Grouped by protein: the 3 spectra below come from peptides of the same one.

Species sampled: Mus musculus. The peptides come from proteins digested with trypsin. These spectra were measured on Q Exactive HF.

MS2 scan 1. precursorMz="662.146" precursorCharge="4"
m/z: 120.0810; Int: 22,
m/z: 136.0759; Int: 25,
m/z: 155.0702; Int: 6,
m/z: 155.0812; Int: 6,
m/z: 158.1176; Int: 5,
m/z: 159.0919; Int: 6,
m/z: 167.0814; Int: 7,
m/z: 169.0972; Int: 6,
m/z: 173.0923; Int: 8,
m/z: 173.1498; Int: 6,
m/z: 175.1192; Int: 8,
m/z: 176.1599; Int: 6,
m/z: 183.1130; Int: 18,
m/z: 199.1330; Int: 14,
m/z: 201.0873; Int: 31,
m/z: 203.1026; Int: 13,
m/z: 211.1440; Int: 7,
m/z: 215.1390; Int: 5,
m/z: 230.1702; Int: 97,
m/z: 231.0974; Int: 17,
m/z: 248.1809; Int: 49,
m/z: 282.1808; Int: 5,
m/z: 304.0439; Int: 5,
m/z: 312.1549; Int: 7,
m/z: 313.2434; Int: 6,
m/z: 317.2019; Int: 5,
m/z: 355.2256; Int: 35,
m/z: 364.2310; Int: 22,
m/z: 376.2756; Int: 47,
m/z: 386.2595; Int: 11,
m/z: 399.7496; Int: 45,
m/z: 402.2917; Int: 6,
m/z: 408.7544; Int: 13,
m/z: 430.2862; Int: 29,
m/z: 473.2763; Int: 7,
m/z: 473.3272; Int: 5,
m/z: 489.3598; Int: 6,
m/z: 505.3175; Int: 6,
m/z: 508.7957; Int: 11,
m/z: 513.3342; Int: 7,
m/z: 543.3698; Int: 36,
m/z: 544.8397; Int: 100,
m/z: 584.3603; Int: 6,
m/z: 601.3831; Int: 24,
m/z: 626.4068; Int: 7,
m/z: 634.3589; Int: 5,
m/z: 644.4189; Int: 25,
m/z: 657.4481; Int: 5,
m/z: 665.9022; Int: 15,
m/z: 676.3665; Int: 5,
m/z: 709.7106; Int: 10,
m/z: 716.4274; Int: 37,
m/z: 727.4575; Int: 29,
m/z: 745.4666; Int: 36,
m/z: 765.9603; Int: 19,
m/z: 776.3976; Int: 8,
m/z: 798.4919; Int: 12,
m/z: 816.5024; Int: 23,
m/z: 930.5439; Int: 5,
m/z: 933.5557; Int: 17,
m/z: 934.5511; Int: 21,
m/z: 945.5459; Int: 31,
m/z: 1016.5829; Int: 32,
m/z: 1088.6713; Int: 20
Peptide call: [TMT6plex]-SLLTTAEAVVTEIPK[TMT6plex]EEK[TMT6plex]
How sure: 0.99
Explained peaks: 376.2756 = y1, 505.3175 = y2, 634.3589 = y3, 1088.6713 = y5, 544.8397 = y5^2, 601.3831 = y6^2, 665.9022 = y7^2, 716.4274 = y8^2, 765.9603 = y9^2, 317.2019 = b1, 430.2862 = b2, 543.3698 = b3, 644.4189 = b4, 745.4666 = b5, 816.5024 = b6, 945.5459 = b7, 1016.5829 = b8, 626.4068 = b4-H2O, 727.4575 = b5-H2O, 798.4919 = b6-H2O, 402.2917 = a2, 155.0812 = internal TA-H2O, 173.0923 = internal TA, 201.0873 = internal AE, 203.1026 = internal TT, 211.1440 = internal IP, 215.1390 = internal LT, 231.0974 = internal TE, 584.3603 = internal PK[TMT6plex]E, 230.1702 = tag ion

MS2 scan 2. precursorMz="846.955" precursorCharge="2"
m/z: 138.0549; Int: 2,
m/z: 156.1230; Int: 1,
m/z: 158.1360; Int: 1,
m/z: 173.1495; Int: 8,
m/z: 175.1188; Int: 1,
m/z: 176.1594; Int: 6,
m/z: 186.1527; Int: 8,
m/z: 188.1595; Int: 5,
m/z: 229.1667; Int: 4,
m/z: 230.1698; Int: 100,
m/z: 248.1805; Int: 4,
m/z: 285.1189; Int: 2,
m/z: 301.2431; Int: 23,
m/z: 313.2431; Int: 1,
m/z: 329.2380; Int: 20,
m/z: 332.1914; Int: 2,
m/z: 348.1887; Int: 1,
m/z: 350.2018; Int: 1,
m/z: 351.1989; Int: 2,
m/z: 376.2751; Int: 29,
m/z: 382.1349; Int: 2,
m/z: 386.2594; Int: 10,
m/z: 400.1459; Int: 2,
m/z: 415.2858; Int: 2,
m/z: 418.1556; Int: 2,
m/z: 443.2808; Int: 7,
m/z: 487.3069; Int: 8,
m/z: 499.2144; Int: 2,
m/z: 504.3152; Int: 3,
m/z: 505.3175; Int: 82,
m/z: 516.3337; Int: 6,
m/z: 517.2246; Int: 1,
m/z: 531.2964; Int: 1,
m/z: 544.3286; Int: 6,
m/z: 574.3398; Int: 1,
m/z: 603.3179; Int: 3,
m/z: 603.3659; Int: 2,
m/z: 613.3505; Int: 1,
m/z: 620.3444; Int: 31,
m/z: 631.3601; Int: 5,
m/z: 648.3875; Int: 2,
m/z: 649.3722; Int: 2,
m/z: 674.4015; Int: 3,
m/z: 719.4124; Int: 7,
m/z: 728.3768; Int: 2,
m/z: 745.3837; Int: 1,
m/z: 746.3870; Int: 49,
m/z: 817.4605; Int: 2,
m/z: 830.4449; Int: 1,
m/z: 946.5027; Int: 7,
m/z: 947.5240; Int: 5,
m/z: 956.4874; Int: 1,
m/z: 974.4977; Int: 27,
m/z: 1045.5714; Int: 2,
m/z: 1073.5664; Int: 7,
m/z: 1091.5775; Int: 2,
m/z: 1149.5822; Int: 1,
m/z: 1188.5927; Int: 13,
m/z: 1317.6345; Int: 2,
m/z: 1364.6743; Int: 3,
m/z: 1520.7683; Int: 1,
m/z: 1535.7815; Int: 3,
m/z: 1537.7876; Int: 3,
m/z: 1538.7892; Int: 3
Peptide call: [TMT6plex]-VGGTSDVEVN[Deamidated]EK[TMT6plex]
How sure: 0.99
Explained peaks: 376.2751 = y1, 505.3175 = y2, 620.3444 = y3, 719.4124 = y4, 947.5240 = y6, 1149.5822 = y8, 1364.6743 = y11, 329.2380 = b1, 386.2594 = b2, 443.2808 = b3, 544.3286 = b4, 631.3601 = b5, 746.3870 = b6, 974.4977 = b8, 1073.5664 = b9, 1188.5927 = b10, 1317.6345 = b11, 487.3069 = y2-H2O, 603.3179 = y3-NH3, 830.4449 = y5-H2O, 613.3505 = b5-H2O, 728.3768 = b6-H2O, 956.4874 = b8-H2O, 301.2431 = a1, 415.2858 = a3, 516.3337 = a4, 603.3659 = a5, 946.5027 = a8, 1045.5714 = a9, 230.1698 = tag ion

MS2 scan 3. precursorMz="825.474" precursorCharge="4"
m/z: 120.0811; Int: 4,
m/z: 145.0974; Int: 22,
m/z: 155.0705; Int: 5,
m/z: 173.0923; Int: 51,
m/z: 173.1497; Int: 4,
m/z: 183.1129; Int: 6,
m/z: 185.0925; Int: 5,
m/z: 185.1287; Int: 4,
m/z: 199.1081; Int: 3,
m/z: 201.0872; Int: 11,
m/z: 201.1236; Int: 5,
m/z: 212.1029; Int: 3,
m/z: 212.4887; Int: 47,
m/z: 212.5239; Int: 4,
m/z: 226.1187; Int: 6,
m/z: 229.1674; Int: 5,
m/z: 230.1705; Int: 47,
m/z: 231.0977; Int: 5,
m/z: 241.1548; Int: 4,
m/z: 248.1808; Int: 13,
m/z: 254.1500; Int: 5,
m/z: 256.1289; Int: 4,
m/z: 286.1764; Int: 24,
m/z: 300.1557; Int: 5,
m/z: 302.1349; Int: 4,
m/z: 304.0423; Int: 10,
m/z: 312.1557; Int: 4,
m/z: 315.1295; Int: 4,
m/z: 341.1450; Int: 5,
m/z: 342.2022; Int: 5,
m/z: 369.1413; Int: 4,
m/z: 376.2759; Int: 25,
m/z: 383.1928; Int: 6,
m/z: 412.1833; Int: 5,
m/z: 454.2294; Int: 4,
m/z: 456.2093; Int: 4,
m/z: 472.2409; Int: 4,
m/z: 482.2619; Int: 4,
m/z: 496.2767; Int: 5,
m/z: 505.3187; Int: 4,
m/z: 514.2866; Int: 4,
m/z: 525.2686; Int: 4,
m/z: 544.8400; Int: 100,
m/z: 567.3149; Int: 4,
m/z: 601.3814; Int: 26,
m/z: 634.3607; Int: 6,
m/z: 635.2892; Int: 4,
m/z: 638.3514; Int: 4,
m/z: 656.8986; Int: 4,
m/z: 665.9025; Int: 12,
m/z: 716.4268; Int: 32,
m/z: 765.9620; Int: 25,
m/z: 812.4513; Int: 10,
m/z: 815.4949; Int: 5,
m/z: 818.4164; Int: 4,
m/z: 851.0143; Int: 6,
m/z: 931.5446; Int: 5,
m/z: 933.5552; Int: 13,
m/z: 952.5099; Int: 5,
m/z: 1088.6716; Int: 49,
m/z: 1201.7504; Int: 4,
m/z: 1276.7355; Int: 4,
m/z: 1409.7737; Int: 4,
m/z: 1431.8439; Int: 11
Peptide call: TALLDAAGVASLLTTAEAVVTEIPK[TMT6plex]EEK[TMT6plex]
How sure: 0.99
Explained peaks: 376.2759 = y1, 505.3187 = y2, 634.3607 = y3, 1088.6716 = y5, 544.8400 = y5^2, 1201.7504 = y6, 601.3814 = y6^2, 665.9025 = y7^2, 1431.8439 = y8, 716.4268 = y8^2, 765.9620 = y9^2, 815.4949 = y10^2, 851.0143 = y11^2, 173.0923 = b2, 286.1764 = b3, 514.2866 = b5, 812.4513 = b9, 656.8986 = y7-H2O^2, 496.2767 = b5-H2O, 567.3149 = b6-H2O, 638.3514 = b7-H2O, 952.5099 = b11-H2O, 145.0974 = a2, 183.1129 = internal SL-H2O, 185.1287 = internal AL, 201.0872 = internal AE, 201.1236 = internal SL, 231.0977 = internal TE, 300.1557 = internal LDA, 302.1349 = internal TAE, 315.1295 = internal DAAG, 342.2022 = internal LLD, 230.1705 = tag ion

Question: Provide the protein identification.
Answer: 60 kDa heat shock protein, mitochondrial (Hspd1, P63038).

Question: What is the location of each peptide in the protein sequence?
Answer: VGGTSDVEVNEK (406-417), TALLDAAGVASLLTTAEAVVTEIPKEEK (527-554), SLLTTAEAVVTEIPKEEK (537-554).

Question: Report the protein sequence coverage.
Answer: In residues: 40 of 573, or 7%.